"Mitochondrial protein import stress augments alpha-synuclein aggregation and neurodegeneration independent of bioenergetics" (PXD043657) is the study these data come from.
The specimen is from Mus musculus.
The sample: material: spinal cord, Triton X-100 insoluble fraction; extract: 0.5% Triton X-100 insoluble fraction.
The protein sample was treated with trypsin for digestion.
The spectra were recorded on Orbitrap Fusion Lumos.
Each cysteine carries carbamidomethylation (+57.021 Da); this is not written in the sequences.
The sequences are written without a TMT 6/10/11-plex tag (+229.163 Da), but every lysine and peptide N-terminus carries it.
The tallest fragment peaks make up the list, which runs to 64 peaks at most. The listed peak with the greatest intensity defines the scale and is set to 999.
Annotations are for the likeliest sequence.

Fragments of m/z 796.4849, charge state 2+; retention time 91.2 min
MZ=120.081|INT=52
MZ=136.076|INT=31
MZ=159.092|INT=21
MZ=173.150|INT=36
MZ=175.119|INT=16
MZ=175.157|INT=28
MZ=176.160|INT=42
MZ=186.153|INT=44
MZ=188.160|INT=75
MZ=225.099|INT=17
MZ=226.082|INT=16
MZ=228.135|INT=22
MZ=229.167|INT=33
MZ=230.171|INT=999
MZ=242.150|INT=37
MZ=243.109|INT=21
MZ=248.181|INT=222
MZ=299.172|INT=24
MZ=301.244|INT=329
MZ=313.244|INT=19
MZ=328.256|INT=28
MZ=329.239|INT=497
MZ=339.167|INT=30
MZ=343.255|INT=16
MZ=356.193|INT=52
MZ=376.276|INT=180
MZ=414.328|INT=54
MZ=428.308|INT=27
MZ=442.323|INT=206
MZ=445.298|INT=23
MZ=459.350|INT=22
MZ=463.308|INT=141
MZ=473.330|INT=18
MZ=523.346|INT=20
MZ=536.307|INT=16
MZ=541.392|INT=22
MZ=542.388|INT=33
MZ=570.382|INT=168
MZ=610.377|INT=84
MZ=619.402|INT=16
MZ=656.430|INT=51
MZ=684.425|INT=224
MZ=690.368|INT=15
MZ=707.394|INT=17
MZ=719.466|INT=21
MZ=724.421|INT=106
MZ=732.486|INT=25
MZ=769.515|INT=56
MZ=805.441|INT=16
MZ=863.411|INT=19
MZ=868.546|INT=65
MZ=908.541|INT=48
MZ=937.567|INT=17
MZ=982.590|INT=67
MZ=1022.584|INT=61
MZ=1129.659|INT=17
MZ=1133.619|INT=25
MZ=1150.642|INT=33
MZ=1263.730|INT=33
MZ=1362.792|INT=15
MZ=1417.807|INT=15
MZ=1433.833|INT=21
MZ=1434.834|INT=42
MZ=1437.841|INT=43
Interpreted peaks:
376.276  y1 +K
463.308  y2 +S
610.377  y3 +F
724.421  y4 +N
908.541  y6 +LA
1022.584  y7 +N
1150.642  y8 +Q
1263.730  y9 +I
329.239  b1 +V
442.323  b2 +I
570.382  b3 +Q
684.425  b4 +N
868.546  b6 +LA
982.590  b7 +N
1129.659  b8 +F
445.298  y2-18
707.394  y4-17
1133.619  y8-17
301.244  a1
414.328  a2
542.388  a3
656.430  a4
228.135  int. NL
242.150  int. IQ
243.109  int. QN
299.172  int. NLA
356.193  int. IQN
120.081  imm. F
230.171  intact tag
What it could be:
#1 VIQNLANFSK 0.99
Modified residues: only the fixed ones
Chemical formula: C67[13C]8H124N16[15N]2O19
Monoisotopic mass: 1590.9499 Da
Mass error: +3.3 ppm
Intensity explained: 77%
Backbone bonds with an ion: 8 of 9
Source protein: Ras/Rap GTPase-activating protein SynGAP (Syngap1, F6SEU4)
Precursor neutral mass: 1590.955 Da
Order not fixed by the main ion series: L5-A6